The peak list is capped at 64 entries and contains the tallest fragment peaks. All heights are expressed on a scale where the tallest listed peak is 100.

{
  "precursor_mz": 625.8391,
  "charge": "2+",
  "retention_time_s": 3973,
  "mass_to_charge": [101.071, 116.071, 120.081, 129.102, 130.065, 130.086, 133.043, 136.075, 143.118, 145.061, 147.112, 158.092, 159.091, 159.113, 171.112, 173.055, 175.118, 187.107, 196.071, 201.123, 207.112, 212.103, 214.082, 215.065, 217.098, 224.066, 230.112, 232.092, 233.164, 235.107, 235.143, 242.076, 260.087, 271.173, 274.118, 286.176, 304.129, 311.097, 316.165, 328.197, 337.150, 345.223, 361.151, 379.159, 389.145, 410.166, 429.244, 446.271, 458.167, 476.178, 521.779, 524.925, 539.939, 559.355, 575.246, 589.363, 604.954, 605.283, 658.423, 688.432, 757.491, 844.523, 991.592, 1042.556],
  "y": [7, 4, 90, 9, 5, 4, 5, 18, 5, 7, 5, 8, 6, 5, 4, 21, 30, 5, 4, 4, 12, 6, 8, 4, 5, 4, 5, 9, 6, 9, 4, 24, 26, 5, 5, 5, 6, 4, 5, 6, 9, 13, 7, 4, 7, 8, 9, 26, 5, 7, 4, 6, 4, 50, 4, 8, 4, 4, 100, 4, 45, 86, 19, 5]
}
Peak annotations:
- 175.118: y1+ +R
- 345.223: y3+ +GL
- 446.271: y4+ +T
- 559.355: y5+ +I
- 658.423: y6+ +V
- 757.491: y7+ +V
- 844.523: y8+ +S
- 991.592: y9+ +F
- 173.055: b2+ +DG
- 260.087: b3+ +S
- 158.092: y1-NH3+
- 271.173: y2-NH3+
- 328.197: y3-NH3+
- 429.244: y4-NH3+
- 242.076: b3-H2O+
- 389.145: b4-H2O+
- 476.178: b5-H2O+
- 575.246: b6-H2O+
- 145.061: a2+
- 232.092: a3+
- 143.118: int(GL-CO)
- 159.113: int(SV-CO)
- 171.112: int(GL)
- 187.107: int(SV)
- 207.112: int(SF-CO)
- 217.098: int(SF-H2O)
- 235.107: int(SF)
- 286.176: int(SVV)
- 379.159: int(GSFS)
- 120.081: imm(F)
Best hit: DGSFSVVITGLR
P(correct): 99%
Modifications: none
Chemical formula: C55H91N15O18
Calculated mass: 1249.6667 Da
Intensity explained: 77%
Backbone bonds with an ion: 9 of 11
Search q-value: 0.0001
Protein: Polymeric immunoglobulin receptor (PIGR, P01833)
Observed mass: 1249.664 Da

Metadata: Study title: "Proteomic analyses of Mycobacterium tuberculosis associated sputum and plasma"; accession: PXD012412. The study covers Mycobacterium tuberculosis and Homo sapiens. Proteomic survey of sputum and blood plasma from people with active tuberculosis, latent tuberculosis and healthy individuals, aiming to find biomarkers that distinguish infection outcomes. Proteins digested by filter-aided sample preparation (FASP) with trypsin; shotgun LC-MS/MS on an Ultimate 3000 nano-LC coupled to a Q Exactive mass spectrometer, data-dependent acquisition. Recorded for this sample: extract: FASP tryptic digest. Digestion of the proteins employed trypsin. Instrument: Q Exactive, HCD.